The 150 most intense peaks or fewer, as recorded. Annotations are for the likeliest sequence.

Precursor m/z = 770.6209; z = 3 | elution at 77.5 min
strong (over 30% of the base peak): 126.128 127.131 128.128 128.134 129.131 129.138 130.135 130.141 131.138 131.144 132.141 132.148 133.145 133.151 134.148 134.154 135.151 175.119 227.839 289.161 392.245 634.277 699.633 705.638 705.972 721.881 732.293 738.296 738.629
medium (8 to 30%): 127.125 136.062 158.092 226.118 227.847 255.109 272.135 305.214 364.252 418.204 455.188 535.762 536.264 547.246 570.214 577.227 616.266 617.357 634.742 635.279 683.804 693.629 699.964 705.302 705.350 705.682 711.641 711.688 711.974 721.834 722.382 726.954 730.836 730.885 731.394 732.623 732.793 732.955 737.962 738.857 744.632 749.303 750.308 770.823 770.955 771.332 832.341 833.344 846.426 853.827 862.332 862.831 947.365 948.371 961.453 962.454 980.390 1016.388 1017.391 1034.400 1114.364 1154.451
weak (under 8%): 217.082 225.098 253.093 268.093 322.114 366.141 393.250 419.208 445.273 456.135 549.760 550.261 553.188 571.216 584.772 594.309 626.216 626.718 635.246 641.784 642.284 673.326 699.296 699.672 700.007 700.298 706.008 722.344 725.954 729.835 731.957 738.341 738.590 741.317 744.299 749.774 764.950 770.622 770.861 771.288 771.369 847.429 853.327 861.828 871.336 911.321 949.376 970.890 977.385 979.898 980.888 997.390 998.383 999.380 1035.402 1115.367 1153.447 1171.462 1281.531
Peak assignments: 126.128 reporter ion, 127.125 reporter ion, 127.131 reporter ion, 128.128 reporter ion, 128.134 reporter ion, 129.131 reporter ion, 129.138 reporter ion, 130.135 reporter ion, 130.141 reporter ion, 131.138 reporter ion, 131.144 reporter ion, 132.141 reporter ion, 132.148 reporter ion, 133.145 reporter ion, 133.151 reporter ion, 134.148 reporter ion, 134.154 reporter ion, 135.151 reporter ion, 158.092 y1-NH3, 175.119 y1, 272.135 y2-NH3, 289.161 y2, 305.214 intact tag, 364.252 a1, 392.245 b1, 393.250 b1 isotope, 418.204 y3, 419.208 y3 isotope, 455.188 int PQND, 547.246 y4, 549.760 b7++, 550.261 b7++ isotope, 570.214 int PQNDD, 571.216 int PQNDD isotope, 616.266 y5-H2O, 617.357 b3, 626.216 y10-H3PO4++, 626.718 y10-H3PO4++ isotope, 634.277 y5, 635.279 y5 isotope, 641.784 b9-H3PO4++, 642.284 b9-H3PO4++ isotope, 731.394 b4, 732.293 b10-H3PO4++, 732.793 b10-H3PO4++ isotope, 737.962 precursor-H3PO4+++, 749.303 y6, 750.308 y6 isotope, 764.950 precursor-NH3+++, 770.622 precursor+++, 770.955 precursor+++ isotope, 771.288 precursor+++ 2nd isotope, 832.341 y7-H3PO4, 833.344 y7-H3PO4 isotope, 846.426 b5, 847.429 b5 isotope, 947.365 y8-H3PO4, 948.371 y8-H3PO4 isotope, 949.376 y8-H3PO4 2nd isotope, 961.453 b6, 962.454 b6 isotope, 1114.364 y9-H3PO4, 1115.367 y9-H3PO4 isotope
Shortlist:
#1 (+304.21)-SPQNDDHS(+79.97)DT(+79.97)DSEENR (prob. 99%)
Chemical formula: C77[13C]7H131N25[15N]2O45P2
Precursor error: -1.5 ppm
Bond coverage: 12 of 15
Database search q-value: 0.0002
Source protein: Poly(ADP-ribose) glycohydrolase (PARG, Q86W56)
Protein's organism: Homo sapiens

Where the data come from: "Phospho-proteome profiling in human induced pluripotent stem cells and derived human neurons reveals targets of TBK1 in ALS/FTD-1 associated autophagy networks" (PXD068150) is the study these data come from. Sample source (organism): Homo sapiens. The sample: method: TMTpro 18-plex, Orbitrap HCD MS2. Peptides were produced with trypsin as the protease. How were the ions fragmented? By HCD.